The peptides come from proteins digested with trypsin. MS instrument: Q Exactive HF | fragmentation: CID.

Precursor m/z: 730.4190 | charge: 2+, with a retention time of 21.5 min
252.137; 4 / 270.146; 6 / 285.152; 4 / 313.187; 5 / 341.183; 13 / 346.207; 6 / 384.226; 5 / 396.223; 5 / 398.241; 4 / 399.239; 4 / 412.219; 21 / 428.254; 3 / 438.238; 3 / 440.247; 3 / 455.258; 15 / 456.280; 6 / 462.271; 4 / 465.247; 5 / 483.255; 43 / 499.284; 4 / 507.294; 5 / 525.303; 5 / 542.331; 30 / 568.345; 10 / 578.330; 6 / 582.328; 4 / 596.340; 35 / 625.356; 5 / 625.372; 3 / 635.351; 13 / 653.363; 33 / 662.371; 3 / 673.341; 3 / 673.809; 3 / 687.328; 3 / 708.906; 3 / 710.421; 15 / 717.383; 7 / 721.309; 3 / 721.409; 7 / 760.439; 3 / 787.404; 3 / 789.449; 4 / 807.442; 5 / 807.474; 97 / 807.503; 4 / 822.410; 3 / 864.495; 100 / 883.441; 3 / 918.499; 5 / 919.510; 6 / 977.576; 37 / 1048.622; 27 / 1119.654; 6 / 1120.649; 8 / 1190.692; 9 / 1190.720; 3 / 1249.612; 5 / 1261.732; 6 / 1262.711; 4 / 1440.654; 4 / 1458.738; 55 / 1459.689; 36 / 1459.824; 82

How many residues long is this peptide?
The peptide is 16 residues long.

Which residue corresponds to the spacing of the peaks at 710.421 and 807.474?
The residue matching the gap of 97.053 is proline (P), residue mass 97.053.

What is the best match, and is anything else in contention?
PTAAAALGPPAPVQAK 0.99

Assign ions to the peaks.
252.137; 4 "b3-H2O" / 270.146; 6 "b3" / 285.152; 4 "unknown" / 313.187; 5 "a4" / 341.183; 13 "b4" / 346.207; 6 "y3" / 384.226; 5 "a5" / 396.223; 5 "int. APVQ" / 398.241; 4 "unknown" / 399.239; 4 "unknown" / 412.219; 21 "b5" / 428.254; 3 "y4-NH3" / 438.238; 3 "unknown" / 440.247; 3 "unknown" / 455.258; 15 "unknown" / 456.280; 6 "unknown" / 462.271; 4 "int. PPAPV" / 465.247; 5 "b6-H2O" / 483.255; 43 "b6" / 499.284; 4 "unknown" / 507.294; 5 "unknown" / 525.303; 5 "y5-NH3" / 542.331; 30 "y5" / 568.345; 10 "a7" / 578.330; 6 "b7-H2O" / 582.328; 4 "unknown" / 596.340; 35 "b7" / 625.356; 5 "unknown" / 625.372; 3 "a8" / 635.351; 13 "b8-H2O" / 653.363; 33 "b8" / 662.371; 3 "unknown" / 673.341; 3 "unknown" / 673.809; 3 "unknown" / 687.328; 3 "unknown" / 708.906; 3 "unknown" / 710.421; 15 "y7" / 717.383; 7 "unknown" / 721.309; 3 "unknown" / 721.409; 7 "precursor-H2O 2+" / 760.439; 3 "unknown" / 787.404; 3 "unknown" / 789.449; 4 "unknown" / 807.442; 5 "unknown" / 807.474; 97 "y8" / 807.503; 4 "unknown" / 822.410; 3 "unknown" / 864.495; 100 "y9" / 883.441; 3 "unknown" / 918.499; 5 "b11" / 919.510; 6 "unknown" / 977.576; 37 "y10" / 1048.622; 27 "y11" / 1119.654; 6 "y12" / 1120.649; 8 "y12 isotope" / 1190.692; 9 "y13" / 1190.720; 3 "unknown" / 1249.612; 5 "unknown" / 1261.732; 6 "y14" / 1262.711; 4 "unknown" / 1440.654; 4 "unknown" / 1458.738; 55 "unknown" / 1459.689; 36 "unknown" / 1459.824; 82 "precursor"